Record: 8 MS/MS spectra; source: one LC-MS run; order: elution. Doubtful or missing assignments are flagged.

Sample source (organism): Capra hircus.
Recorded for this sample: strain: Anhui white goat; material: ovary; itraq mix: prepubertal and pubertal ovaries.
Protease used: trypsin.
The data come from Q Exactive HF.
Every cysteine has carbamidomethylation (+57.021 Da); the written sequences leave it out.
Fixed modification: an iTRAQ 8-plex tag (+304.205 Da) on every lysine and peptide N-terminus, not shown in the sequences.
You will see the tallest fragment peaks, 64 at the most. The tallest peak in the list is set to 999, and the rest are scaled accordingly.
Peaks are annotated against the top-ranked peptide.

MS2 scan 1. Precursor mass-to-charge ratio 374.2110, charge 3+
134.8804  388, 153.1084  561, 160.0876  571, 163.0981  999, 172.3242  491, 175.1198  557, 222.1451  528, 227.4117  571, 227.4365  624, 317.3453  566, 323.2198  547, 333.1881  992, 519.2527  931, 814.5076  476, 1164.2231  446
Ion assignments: none made
Possible peptides: no confident match
Precursor neutral mass: 1119.611 Da

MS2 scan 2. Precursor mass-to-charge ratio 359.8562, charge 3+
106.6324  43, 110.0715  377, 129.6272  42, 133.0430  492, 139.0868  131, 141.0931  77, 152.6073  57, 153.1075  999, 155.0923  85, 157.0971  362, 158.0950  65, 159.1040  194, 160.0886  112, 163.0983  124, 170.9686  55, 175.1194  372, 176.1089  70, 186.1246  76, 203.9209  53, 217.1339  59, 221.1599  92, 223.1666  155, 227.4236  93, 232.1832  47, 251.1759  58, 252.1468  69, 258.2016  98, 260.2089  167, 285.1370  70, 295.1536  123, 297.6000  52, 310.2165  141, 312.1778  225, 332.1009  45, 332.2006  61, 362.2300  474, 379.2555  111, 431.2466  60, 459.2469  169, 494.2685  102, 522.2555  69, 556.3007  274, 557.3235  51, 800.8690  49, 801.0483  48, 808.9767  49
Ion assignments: none made
Possible peptides: none found
Precursor neutral mass: 1076.547 Da

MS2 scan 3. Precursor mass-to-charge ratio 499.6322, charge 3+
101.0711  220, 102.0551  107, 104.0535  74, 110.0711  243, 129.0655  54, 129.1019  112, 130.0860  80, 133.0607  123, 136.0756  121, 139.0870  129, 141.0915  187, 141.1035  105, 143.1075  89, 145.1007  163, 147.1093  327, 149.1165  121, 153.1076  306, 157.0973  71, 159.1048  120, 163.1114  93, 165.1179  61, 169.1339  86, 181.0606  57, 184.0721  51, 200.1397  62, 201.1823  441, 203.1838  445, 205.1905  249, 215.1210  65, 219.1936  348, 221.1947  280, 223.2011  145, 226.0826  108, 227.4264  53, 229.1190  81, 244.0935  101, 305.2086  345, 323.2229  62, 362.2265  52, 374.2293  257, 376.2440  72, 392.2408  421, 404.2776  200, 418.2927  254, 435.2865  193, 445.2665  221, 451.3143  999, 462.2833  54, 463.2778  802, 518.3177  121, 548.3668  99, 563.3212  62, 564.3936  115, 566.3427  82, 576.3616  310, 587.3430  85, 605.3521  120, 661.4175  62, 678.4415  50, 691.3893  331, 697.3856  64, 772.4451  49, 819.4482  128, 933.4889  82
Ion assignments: 451.3143: y1, 463.2778: b2, 392.2408: b1, 305.2086: intact tag, 691.3893: b4, 576.3616: b3, 445.2665: b2-H2O, 101.0711: imm Q, 435.2865: a2, 819.4482: b5, 564.3936: y2, 548.3668: a3, 933.4889: b6, 661.4175: y3-NH3, 678.4415: y3
Possible peptides: {"SALDQNLK": "very likely, 95%"}
Elemental formula: C51[13C]14H113N17[15N]2O20; Precursor neutral mass: 1495.875 Da

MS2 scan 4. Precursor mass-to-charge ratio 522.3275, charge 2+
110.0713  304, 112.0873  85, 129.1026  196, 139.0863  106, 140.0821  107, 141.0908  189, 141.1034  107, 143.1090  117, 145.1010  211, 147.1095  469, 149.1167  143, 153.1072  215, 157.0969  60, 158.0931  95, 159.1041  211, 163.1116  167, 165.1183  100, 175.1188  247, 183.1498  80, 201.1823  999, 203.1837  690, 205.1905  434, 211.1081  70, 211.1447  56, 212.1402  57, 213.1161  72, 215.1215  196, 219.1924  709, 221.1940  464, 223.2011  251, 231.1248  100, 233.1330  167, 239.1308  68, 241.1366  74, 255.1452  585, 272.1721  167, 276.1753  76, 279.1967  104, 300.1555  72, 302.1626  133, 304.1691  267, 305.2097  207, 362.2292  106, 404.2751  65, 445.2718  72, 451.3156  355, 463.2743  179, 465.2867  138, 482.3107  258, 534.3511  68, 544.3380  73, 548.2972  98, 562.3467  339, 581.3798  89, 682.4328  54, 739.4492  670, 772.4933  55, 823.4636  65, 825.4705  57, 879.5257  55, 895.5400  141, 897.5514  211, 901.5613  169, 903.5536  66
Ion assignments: 255.1452: y2-NH3, 562.3467: b3, 482.3107: y4, 175.1188: y1, 463.2743: b2, 272.1721: y2, 465.2867: y4-NH3, 362.2292: b1, 158.0931: y1-NH3, 581.3798: y5, 112.0873: imm R-NH3, 544.3380: b3-H2O, 445.2718: b2-H2O, 534.3511: a3, 772.4933: b5, 682.4328: y6
Possible peptides: {"GTVPLPR": "long shot, 35%", "GTVPIPR": "long shot, 15%"}
Precursor neutral mass: 1042.640 Da

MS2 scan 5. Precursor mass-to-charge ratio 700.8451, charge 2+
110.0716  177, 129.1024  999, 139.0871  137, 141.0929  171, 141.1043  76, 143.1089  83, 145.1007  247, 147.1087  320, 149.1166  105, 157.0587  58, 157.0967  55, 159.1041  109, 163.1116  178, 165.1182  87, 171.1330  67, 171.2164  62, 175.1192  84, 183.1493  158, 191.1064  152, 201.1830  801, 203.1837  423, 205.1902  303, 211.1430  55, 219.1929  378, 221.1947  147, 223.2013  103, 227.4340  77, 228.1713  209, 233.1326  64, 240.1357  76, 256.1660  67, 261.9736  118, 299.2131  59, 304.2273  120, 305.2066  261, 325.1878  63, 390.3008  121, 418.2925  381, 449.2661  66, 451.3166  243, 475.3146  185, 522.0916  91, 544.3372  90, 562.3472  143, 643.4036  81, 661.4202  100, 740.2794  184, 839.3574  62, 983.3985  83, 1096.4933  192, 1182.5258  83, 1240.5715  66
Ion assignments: none made
Possible peptides: unidentified
Precursor neutral mass: 1399.676 Da

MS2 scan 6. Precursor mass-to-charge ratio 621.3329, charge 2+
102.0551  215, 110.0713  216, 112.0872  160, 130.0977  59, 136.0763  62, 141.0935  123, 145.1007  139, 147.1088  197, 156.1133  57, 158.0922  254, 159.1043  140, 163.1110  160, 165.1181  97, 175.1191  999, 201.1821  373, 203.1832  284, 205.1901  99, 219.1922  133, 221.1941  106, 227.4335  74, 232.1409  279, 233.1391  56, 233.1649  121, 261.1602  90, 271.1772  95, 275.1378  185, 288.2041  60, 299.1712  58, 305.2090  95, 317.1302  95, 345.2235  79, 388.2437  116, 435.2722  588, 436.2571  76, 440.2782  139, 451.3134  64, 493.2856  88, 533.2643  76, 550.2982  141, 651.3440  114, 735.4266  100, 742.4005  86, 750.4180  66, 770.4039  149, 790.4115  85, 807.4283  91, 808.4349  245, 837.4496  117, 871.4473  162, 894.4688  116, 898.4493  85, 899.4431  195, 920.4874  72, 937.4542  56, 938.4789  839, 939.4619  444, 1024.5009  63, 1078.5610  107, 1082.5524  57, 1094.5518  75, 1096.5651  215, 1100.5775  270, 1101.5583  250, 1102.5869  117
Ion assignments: none made
Possible peptides: no confident match
Precursor neutral mass: 1240.651 Da

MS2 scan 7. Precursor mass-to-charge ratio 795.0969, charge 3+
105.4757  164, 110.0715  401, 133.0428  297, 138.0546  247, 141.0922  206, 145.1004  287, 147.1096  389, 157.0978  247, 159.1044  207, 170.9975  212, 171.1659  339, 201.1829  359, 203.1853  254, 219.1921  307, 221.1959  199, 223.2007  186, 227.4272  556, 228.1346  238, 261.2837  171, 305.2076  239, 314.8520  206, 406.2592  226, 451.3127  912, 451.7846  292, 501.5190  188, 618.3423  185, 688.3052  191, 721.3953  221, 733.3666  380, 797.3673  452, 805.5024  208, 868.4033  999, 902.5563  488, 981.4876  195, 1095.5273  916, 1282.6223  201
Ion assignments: 868.4033: b5, 1095.5273: b7, 451.3127: y1, 902.5563: y6, 797.3673: b4, 733.3666: b4-CH4SO, 133.0428: imm C(cam), 451.7846: y6 2+, 406.2592: b1, 805.5024: y5, 981.4876: b6, 618.3423: b3-CH4SO
Possible peptides: {"TM[Oxidation]EDALNILCPSGPIK": "near certain, 98%"}
Elemental formula: C89[13C]14H175N25[15N]2O32S2; Precursor neutral mass: 2382.269 Da

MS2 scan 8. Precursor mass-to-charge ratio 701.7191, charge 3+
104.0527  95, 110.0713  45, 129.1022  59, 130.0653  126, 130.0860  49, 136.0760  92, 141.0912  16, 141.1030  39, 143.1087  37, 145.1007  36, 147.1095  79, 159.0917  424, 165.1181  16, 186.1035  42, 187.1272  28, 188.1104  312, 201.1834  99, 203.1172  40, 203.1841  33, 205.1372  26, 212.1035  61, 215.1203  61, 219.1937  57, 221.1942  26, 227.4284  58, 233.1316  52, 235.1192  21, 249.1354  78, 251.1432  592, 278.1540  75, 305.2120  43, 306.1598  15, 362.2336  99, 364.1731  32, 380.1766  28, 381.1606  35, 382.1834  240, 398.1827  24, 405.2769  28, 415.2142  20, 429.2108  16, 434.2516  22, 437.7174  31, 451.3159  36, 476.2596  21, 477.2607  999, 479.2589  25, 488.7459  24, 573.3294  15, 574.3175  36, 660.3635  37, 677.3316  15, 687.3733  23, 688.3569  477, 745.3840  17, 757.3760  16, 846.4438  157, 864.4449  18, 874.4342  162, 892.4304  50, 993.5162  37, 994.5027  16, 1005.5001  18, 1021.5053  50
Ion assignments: none made
Possible peptides: no peptide assigned
Precursor neutral mass: 2102.135 Da